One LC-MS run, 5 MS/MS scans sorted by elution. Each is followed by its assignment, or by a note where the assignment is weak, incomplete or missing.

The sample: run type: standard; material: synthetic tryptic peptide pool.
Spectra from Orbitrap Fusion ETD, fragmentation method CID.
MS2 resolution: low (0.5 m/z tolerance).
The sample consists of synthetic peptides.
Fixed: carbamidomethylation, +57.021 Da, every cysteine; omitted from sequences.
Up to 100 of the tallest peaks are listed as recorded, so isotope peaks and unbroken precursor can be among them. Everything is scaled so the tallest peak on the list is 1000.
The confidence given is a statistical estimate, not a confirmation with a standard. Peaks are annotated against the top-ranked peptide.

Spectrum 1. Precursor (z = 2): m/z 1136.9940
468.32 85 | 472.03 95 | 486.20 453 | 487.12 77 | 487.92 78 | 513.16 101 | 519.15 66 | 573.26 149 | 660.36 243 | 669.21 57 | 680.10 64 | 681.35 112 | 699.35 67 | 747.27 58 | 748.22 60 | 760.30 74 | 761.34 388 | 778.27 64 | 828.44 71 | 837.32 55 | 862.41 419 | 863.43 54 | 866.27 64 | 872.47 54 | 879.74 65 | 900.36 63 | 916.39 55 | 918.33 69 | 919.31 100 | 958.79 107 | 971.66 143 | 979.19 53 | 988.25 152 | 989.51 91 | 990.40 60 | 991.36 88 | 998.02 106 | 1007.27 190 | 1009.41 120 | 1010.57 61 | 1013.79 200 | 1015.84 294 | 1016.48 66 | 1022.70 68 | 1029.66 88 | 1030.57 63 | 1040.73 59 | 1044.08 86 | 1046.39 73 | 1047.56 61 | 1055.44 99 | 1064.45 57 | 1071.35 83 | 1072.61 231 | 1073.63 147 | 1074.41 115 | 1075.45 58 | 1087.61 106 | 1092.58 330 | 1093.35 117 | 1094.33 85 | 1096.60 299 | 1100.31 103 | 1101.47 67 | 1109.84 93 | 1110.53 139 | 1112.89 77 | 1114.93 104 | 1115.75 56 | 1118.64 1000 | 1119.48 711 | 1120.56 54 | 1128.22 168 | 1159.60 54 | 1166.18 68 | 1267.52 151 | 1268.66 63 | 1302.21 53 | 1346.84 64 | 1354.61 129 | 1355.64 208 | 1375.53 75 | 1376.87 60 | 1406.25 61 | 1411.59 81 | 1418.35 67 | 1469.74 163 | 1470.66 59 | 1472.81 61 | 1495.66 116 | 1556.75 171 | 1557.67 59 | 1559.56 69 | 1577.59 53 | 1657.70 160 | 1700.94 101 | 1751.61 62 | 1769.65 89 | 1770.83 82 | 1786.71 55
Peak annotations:
y(4)-H2O 468.32
y(4) 486.20
y(4) 13C 487.12
y(5) 573.26
y(6) 660.36
b(7)-H2O 699.35
y(7) 761.34
y(8) 862.41
y(8) 13C 863.43
b(9) 919.31
y(19)^2+ 958.79
y(9) 1009.41
y(9) 13C 1010.57
y(20)^2+ 1015.84
b(11)-NH3 1046.39
b(11)-NH3 13C 1047.56
y(21)^2+ 1072.61
y(10) 1096.60
p-H2O^2+ 1128.22
y(12) 1267.52
y(12) 13C 1268.66
y(13) 1354.61
b(14) 1411.59
y(14) 1469.74
y(14) 13C 1470.66
y(15) 1556.75
y(15) 13C 1557.67
y(16) 1657.70
b(18)-H2O 1769.65
b(18)-H2O 13C 1770.83
Candidate: ELNSGN(+0.98)TSDSGNSFTTSSPQNK
How sure: low
Lower-ranked matches: ELN(+0.98)SGNTSDSGNSFTTSSPQNK (very low)

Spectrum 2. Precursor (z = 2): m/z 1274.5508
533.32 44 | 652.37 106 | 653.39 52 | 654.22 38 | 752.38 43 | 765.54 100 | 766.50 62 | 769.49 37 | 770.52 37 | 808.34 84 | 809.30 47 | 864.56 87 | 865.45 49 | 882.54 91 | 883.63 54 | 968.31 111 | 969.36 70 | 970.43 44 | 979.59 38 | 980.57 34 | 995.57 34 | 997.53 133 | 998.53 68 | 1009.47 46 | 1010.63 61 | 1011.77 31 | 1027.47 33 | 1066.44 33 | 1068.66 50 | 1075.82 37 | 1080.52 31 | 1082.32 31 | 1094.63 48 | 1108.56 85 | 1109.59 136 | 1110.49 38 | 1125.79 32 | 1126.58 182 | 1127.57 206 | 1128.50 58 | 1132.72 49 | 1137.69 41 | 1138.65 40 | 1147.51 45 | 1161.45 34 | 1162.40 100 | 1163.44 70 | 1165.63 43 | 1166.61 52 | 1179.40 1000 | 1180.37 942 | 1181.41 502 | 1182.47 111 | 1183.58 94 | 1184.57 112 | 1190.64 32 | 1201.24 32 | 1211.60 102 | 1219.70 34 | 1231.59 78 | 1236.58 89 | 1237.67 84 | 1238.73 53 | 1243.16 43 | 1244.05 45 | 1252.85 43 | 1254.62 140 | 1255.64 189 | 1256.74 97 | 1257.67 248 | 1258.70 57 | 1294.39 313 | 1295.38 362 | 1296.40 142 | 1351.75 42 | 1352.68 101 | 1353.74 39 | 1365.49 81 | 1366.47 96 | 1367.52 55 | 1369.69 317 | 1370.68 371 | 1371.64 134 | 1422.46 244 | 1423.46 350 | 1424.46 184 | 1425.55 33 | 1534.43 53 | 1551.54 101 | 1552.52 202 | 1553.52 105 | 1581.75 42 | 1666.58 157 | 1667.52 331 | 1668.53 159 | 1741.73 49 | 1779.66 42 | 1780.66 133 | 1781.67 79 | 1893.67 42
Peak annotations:
y(4) 533.32
b(7)-NH3 752.38
b(7) 769.49
y(6) 808.34
y(6) 13C 809.30
b(8)-H2O 864.56
b(8) 882.54
b(8) 13C 883.63
y(7) 968.31
y(7) 13C 969.36
b(9)-H2O 979.59
b(9) 997.53
b(9) 13C 998.53
y(8) 1082.32
b(10)-H2O 1108.56
b(10)-NH3 1109.59
b(10)-NH3 13C 1110.49
b(10) 1126.58
y(9)-H2O 1161.45
y(9)-NH3 1162.40
y(9)-NH3 13C 1163.44
b(11)-H2O 1165.63
b(11)-NH3 1166.61
y(9) 1179.40
y(9) 13C 1180.37
b(12)-H2O 1236.58
b(12)-H2O 13C 1237.67
b(12) 1254.62
y(10) 1294.39
b(13)-H2O 1351.75
b(13)-NH3 1352.68
b(13)-NH3 13C 1353.74
y(11) 1365.49
b(13) 1369.69
y(12) 1422.46
y(13)-NH3 1534.43
y(13) 1551.54
y(14) 1666.58
y(15) 1779.66
Candidate: VSVIEQLLDEGADPNCCDEDNR
How sure: high
Lower-ranked matches: none found
Theoretical neutral mass: 2547.0853 Da
Mass error: +0.7 ppm

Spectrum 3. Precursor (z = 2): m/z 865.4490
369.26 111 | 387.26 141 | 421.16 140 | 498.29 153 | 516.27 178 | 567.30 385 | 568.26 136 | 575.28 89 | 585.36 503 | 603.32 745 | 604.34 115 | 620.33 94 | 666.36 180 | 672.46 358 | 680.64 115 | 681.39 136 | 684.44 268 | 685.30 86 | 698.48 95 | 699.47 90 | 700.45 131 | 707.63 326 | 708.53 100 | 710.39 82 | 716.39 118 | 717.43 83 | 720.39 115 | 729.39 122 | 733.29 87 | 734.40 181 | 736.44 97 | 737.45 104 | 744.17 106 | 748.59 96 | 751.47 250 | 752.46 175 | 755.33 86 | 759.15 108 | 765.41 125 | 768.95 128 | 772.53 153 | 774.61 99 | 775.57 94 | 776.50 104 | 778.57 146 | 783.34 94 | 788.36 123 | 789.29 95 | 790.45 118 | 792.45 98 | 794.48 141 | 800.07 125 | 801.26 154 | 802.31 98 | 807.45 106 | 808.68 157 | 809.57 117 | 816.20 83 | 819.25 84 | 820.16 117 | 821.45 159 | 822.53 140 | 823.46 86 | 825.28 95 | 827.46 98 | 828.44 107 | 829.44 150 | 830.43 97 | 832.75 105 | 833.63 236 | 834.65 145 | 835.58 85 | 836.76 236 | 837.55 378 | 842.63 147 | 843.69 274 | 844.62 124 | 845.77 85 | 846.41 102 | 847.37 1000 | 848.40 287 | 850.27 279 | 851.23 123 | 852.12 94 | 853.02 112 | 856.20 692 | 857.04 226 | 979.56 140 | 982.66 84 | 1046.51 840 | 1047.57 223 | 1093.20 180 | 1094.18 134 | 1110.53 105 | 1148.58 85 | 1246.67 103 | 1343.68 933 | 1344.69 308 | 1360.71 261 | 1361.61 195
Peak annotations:
b(4)-H2O 369.26
b(4) 387.26
b(7)-H2O 666.36
y(12)^2+ 672.46
b(7) 684.44
b(7) 13C 685.30
y(13)^2+ 707.63
y(6) 751.47
y(14)^2+ 772.53
y(7) 850.27
y(7) 13C 851.23
p-H2O^2+ 856.20
b(10) 979.56
y(9) 1046.51
y(9) 13C 1047.57
y(11) 1246.67
y(12) 1343.68
y(12) 13C 1344.69
Candidate: VSEAPSLPVVFIDGHY
How sure: fairly high
Lower-ranked matches: none found
Theoretical neutral mass: 1728.8723 Da
Mass error: +6.4 ppm
Termini: one end was not made by the enzyme

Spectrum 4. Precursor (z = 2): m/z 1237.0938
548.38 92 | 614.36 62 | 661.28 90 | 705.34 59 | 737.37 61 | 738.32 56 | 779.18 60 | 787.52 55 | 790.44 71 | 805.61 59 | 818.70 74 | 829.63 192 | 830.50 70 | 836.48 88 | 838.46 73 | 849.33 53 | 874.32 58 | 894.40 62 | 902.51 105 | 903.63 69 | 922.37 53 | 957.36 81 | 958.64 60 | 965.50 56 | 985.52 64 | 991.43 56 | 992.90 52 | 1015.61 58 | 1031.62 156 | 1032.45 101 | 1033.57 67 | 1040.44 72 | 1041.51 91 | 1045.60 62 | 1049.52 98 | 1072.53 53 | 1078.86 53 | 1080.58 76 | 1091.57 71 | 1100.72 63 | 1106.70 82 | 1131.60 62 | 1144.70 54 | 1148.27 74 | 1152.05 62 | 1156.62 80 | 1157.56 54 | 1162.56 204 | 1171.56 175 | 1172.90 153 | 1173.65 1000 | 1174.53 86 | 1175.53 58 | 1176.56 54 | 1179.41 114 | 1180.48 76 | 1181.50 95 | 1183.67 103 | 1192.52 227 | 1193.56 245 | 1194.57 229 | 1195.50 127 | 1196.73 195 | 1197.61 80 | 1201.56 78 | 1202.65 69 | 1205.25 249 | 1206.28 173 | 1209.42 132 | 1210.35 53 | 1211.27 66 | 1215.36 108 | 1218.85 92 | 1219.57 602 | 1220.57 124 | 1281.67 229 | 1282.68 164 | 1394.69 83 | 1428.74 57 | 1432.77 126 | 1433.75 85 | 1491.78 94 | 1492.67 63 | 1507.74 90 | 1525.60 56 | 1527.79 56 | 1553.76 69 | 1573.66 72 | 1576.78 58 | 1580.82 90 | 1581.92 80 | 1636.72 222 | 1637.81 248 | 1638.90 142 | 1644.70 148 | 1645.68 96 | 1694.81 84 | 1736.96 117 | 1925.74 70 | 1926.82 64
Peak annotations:
y(6) 548.38
y(7) 661.28
y(9) 902.51
y(9) 13C 903.63
y(10) 1031.62
y(10) 13C 1032.45
b(11) 1192.52
y(12) 1281.67
y(12) 13C 1282.68
y(13) 1394.69
b(14)-H2O 1553.76
y(14) 1580.82
y(14) 13C 1581.92
b(17) 1925.74
b(17) 13C 1926.82
Candidate: VDADSGYNAWLSYELQLGTGSAR
How sure: fairly high
Lower-ranked matches: none found
Theoretical neutral mass: 2472.1557 Da
Mass error: +7.0 ppm
Termini: one end was not made by the enzyme

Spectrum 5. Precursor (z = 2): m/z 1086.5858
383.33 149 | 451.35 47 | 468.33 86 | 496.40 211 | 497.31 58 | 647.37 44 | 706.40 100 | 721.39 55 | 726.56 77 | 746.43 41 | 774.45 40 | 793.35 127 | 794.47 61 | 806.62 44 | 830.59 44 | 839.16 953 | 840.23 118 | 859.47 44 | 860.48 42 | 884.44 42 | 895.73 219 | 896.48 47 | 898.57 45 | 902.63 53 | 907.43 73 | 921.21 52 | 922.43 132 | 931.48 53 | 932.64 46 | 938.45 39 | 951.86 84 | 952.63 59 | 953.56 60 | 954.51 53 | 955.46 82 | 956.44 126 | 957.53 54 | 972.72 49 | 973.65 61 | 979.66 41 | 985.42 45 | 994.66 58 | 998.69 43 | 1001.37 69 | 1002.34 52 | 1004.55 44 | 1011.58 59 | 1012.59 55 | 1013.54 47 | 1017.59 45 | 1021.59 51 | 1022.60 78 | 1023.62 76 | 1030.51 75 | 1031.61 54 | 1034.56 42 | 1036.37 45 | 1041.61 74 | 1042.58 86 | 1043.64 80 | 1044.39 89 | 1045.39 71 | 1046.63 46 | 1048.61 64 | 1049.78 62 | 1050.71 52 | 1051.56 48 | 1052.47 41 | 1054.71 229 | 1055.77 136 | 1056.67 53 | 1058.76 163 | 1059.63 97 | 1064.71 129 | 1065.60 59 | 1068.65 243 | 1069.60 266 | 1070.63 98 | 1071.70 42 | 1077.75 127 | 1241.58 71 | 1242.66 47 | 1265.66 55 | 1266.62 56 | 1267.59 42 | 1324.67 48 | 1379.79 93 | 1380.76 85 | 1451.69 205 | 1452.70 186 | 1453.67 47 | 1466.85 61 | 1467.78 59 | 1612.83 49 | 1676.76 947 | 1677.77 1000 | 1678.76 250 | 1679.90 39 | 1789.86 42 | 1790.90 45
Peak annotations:
y(6) 706.40
y(7) 793.35
y(7) 13C 794.47
y(8) 956.44
y(8) 13C 957.53
y(9) 1069.60
y(9) 13C 1070.63
p-H2O^2+ 1077.75
b(11) 1379.79
b(11) 13C 1380.76
b(12) 1466.85
b(12) 13C 1467.78
Candidate: TKWLAKDLFLYSCGLFPL
How sure: very low
Lower-ranked matches: TTPPPQVAYSKERIPGKGVF (very low)